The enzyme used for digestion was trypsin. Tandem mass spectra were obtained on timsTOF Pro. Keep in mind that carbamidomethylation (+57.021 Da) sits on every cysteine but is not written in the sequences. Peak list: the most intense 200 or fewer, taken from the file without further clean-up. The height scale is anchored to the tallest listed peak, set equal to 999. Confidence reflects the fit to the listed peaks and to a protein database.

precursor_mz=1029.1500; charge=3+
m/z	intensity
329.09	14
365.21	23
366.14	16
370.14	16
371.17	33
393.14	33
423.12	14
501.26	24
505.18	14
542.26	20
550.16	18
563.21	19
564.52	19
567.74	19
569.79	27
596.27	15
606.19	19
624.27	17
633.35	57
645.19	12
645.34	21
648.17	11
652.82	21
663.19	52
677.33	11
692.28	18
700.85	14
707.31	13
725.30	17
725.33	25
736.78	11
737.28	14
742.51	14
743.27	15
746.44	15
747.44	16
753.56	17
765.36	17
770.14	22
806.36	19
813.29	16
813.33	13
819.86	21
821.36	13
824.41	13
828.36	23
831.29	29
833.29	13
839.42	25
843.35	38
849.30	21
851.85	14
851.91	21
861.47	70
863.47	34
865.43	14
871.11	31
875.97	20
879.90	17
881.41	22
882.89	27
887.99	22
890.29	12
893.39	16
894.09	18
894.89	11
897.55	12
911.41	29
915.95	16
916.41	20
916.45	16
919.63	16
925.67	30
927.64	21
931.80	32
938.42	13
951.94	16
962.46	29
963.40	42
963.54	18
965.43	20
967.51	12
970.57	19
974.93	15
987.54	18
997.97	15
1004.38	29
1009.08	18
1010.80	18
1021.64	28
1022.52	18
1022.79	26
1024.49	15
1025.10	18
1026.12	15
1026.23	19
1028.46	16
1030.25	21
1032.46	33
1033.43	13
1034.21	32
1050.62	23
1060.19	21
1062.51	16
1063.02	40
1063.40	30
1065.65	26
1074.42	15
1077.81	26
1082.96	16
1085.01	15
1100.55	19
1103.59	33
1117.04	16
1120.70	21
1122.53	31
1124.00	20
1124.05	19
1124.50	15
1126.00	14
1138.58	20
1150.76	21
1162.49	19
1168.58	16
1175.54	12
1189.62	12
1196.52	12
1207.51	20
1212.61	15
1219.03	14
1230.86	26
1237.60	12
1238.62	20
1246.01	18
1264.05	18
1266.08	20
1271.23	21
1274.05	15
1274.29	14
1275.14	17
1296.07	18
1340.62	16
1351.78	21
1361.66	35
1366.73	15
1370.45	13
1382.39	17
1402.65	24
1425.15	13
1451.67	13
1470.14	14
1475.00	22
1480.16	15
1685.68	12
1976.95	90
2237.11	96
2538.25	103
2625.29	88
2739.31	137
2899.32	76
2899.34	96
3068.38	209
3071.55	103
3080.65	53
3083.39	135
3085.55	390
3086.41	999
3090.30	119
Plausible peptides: {"GECNSDSVLFFKGDEVYNYDIATQSVK": "highly likely"}
Elemental formula: C135H201N33O48S
Calculated monoisotopic mass: 3084.4022 Da
Bond coverage: 16 of 26
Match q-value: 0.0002
Protein: Hemopexin (hpxb, A0A674EBN8)
Residues: 163-189
Peak identities: 329.09: b3-H2O, 365.21: y7-NH3++, 393.14: internal NYD, 569.79: y10++, 633.35: y6, 645.19: b6-H2O, 663.19: b6, 700.85: y12++, 746.44: y7, 765.36: y13++, 831.29: b8-H2O, 843.35: b15++, 849.30: b8, 861.47: y8, 965.43: b17-H2O++, 1062.51: y18++, 1138.58: y10, 1168.58: y20++, 1361.66: y24-NH3++, 1470.14: b26++, 1685.68: b15, 1976.95: y17, 2237.11: y19, 2538.25: y22, 2625.29: y23, 2739.31: y24, 2899.34: y25